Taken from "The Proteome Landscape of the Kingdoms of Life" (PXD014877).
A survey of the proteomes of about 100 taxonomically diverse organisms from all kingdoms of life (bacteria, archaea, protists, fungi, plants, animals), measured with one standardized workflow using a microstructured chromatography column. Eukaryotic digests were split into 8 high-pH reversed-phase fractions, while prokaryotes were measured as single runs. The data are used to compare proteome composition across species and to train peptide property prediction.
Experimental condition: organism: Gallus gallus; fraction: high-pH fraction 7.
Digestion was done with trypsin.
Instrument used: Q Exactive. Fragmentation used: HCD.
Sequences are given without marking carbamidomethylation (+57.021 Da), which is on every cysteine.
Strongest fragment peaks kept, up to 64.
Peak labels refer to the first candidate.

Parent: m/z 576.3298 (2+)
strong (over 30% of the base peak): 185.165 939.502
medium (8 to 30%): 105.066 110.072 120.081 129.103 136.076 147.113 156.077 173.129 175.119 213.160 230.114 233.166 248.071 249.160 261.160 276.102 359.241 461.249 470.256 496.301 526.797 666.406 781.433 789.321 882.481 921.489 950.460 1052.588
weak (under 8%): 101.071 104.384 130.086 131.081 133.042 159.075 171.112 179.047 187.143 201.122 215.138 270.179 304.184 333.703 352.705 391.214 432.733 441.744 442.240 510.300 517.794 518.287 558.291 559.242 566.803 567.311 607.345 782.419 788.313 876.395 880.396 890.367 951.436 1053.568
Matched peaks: Imm-H 110.072, int(GT-CO) 131.081, int(GT) 159.075, int(LG) 171.112, y1 175.119, a2 185.165, b2 213.160, b3 270.179, y6++ 333.703, y3 359.241, b9++ 432.733, y8++ 441.744, y9-H2O++ 461.249, y9++ 470.256, y4 496.301, y10-H2O++ 517.794, y10-NH3++ 518.287, y10++ 526.797, y6 666.406, y7 781.433, y8 882.481, y9-H2O 921.489, y9 939.502, y10 1052.588
Proposed peptide: VLGTDGLHALR, 99%
Modified residues: none | Molecular formula: C50H86N16O15 | Calculated mass: 1150.6459 Da | Precursor error: -0.7 ppm | Bond coverage: 9 of 10 | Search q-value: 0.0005 | Measured neutral mass: 1150.645 Da | Order not shown by the fragments: G6-L7